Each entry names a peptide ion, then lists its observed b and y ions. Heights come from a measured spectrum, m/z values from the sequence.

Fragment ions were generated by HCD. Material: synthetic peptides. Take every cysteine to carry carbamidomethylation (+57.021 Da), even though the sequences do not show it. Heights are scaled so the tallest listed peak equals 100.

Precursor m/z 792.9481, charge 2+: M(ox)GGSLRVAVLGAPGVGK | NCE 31
147.113(16%) = y1+
204.134(46%) = y2+
303.203(11%) = y3+
360.224(7%) = y4+
394.708(5%) = b8++
444.242(3%) = b9++
457.277(100%) = y5+
500.784(3%) = b10++
528.314(8%) = y6+
529.295(17%) = b11++
564.813(5%) = b12++
585.336(11%) = y7+
698.420(6%) = y8+
719.430(1%) = y16++
788.408(5%) = b8+
797.488(2%) = y9+
868.525(2%) = y10+
887.477(14%) = b9+
1000.561(12%) = b10+
1057.582(10%) = b11+
1128.619(67%) = b12+
1282.694(8%) = b14+
1381.762(9%) = b15+
1438.783(2%) = b16+

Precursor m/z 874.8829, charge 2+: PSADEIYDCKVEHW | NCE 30
185.092(39%) = b2+
205.097(6%) = y1+
256.129(26%) = b3+
342.156(82%) = y2+
371.156(99%) = b4+
471.199(26%) = y3+
500.199(100%) = b5+
568.745(5%) = y8++
570.267(20%) = y4+
613.283(40%) = b6+
625.287(4%) = y9++
639.787(1%) = b11++
689.808(6%) = y10++
698.362(11%) = y5+
704.308(1%) = b12++
747.322(5%) = y11++
772.838(29%) = b13++
776.346(10%) = b7+
782.840(21%) = y12++
826.357(17%) = y13++
858.393(38%) = y6+
891.373(17%) = b8+
973.420(37%) = y7+
1051.404(2%) = b9+
1136.483(73%) = y8+
1179.499(6%) = b10+
1249.567(25%) = y9+
1278.567(6%) = b11+
1378.610(12%) = y10+
1407.610(13%) = b12+
1493.637(10%) = y11+
1564.674(5%) = y12+
1651.706(5%) = y13+

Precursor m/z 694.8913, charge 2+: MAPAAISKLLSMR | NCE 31
175.119(3%) = y1+
203.085(4%) = b2+
300.138(2%) = b3+
371.175(3%) = b4+
393.191(3%) = y3+
442.212(5%) = b5+
506.276(3%) = y4+
509.808(5%) = y9++
545.326(3%) = y10++
555.296(3%) = b6+
593.852(100%) = y11++
619.360(5%) = y5+
629.371(11%) = y12++
747.455(3%) = y6+
834.487(14%) = y7+
947.571(9%) = y8+
1018.608(6%) = y9+
1089.645(3%) = y10+
1186.698(8%) = y11+

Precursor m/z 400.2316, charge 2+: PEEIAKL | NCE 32
132.102(38%) = y1+
227.103(61%) = b2+
260.197(47%) = y2+
331.234(25%) = y3+
334.684(4%) = b6++
356.145(100%) = b3+
444.318(7%) = y4+
469.229(27%) = b4+
540.266(14%) = b5+
573.361(12%) = y5+
702.403(21%) = y6+

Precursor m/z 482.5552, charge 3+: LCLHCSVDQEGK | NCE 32
147.113(18%) = y1+
204.134(57%) = y2+
262.636(4%) = b4++
274.122(28%) = b2+
333.177(21%) = y3+
342.651(3%) = b5++
386.167(4%) = b6++
387.206(3%) = b3+
461.235(24%) = y4+
461.700(2%) = y8++
493.215(4%) = b8++
524.265(8%) = b4+
530.230(97%) = y9++
557.244(1%) = b9++
576.262(55%) = y5+
586.772(29%) = y10++
666.787(100%) = y11++
675.331(18%) = y6+
684.296(4%) = b5+
762.363(35%) = y7+
771.328(9%) = b6+
870.396(2%) = b7+
922.393(53%) = y8+
985.423(4%) = b8+
1059.452(16%) = y9+

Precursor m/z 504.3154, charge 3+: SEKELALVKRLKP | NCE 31
116.071(100%) = y1+
173.092(17%) = b3++
217.082(18%) = b2+
244.166(4%) = y2+
345.177(4%) = b3+
370.761(6%) = y6++
427.303(3%) = y7++
462.821(7%) = y8++
474.219(13%) = b4+
513.351(6%) = y4+
519.363(14%) = y9++
583.885(23%) = y10++
587.304(7%) = b5+
634.390(5%) = b11++
641.446(19%) = y5+
647.932(48%) = y11++
658.341(17%) = b6+
698.438(57%) = b12++
740.514(15%) = y6+
771.425(6%) = b7+
853.598(7%) = y7+
924.635(5%) = y8+
1037.719(3%) = y9+

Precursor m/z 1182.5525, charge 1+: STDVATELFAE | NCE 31
304.114(100%) = b3+
366.166(26%) = y3+
403.182(78%) = b4+
474.219(57%) = b5+
575.267(22%) = b6+
704.310(63%) = b7+
817.394(44%) = b8+

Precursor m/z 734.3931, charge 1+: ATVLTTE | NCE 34
148.060(23%) = y1+
173.092(41%) = b2+
249.108(100%) = y2+
272.160(77%) = b3+
350.156(23%) = y3+
385.245(36%) = b4+
463.240(9%) = y4+
486.292(23%) = b5+

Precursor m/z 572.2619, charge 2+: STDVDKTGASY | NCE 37
182.081(100%) = y1+
189.087(68%) = b2+
269.113(64%) = y2+
304.114(63%) = b3+
340.150(3%) = y3+
397.172(1%) = y4+
403.182(5%) = b4+
498.219(9%) = y5+
518.209(3%) = b5+
626.314(15%) = y6+
646.304(1%) = b6+
741.341(28%) = y7+
747.352(2%) = b7+
804.373(3%) = b8+
840.410(12%) = y8+
875.411(3%) = b9+
955.437(13%) = y9+

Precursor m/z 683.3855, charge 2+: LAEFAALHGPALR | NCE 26
175.119(16%) = y1+
185.128(30%) = b2+
288.203(3%) = y2+
314.171(33%) = b3+
325.690(7%) = y6++
382.232(3%) = y7++
417.751(9%) = y8++
453.269(15%) = y9++
456.293(19%) = y4+
461.239(11%) = b4+
513.314(91%) = y5+
526.804(43%) = y10++
532.277(15%) = b5+
591.325(54%) = y11++
603.314(31%) = b6+
626.844(35%) = y12++
650.373(100%) = y6+
716.398(14%) = b7+
763.457(36%) = y7+
834.494(42%) = y8+
853.457(21%) = b8+
905.532(29%) = y9+
910.478(8%) = b9+
1052.600(15%) = y10+
1078.568(1%) = b11+
1181.643(7%) = y11+
1191.652(4%) = b12+
1252.680(1%) = y12+

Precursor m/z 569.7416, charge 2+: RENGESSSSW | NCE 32
205.097(96%) = y1+
286.151(3%) = b2+
292.129(65%) = y2+
293.633(4%) = b5++
337.149(4%) = b6++
379.161(2%) = y3+
400.194(5%) = b3+
457.215(5%) = b4+
466.193(2%) = y4+
586.258(44%) = b5+
673.290(27%) = b6+
760.322(45%) = b7+
847.354(63%) = b8+
934.386(100%) = b9+

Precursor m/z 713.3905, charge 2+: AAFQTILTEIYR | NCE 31
143.081(6%) = b2+
175.119(9%) = y1+
290.150(15%) = b3+
338.182(10%) = y2+
418.208(7%) = b4+
451.266(12%) = y3+
519.256(10%) = b5+
568.819(2%) = y9++
580.309(17%) = y4+
632.340(4%) = b6+
642.353(2%) = y10++
681.357(57%) = y5+
745.424(1%) = b7+
794.441(100%) = y6+
907.525(58%) = y7+
1008.572(92%) = y8+
1136.631(26%) = y9+
1283.699(6%) = y10+

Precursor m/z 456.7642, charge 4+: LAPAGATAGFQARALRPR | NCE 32
175.119(4%) = y1+
185.128(20%) = b2+
272.172(3%) = y2+
391.232(3%) = y10+++
414.911(6%) = y11+++
420.270(2%) = y7++
448.593(46%) = y12+++
472.272(25%) = y13+++
484.299(4%) = y8++
491.280(100%) = y14+++
514.959(88%) = y15+++
518.295(3%) = b16+++
547.310(35%) = y16+++
557.833(7%) = y9++
586.344(52%) = y10++
621.863(58%) = y11++
672.386(64%) = y12++
707.905(15%) = y13++
736.416(72%) = y14++
771.934(57%) = y15++
776.939(2%) = b16++

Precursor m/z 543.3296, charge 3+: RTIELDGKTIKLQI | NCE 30
132.102(91%) = y1+
186.124(26%) = b3++
260.160(13%) = y2+
371.240(17%) = b3+
422.287(4%) = y7++
450.797(48%) = y8++
457.259(4%) = b8++
500.283(48%) = b4+
507.783(17%) = b9++
564.325(26%) = b10++
613.367(26%) = b5+
628.372(22%) = b11++
629.374(4%) = y11++
684.914(30%) = b12++
685.916(9%) = y12++
715.471(39%) = y6+
728.394(100%) = b6+
748.943(22%) = b13++
785.415(30%) = b7+
913.510(9%) = b8+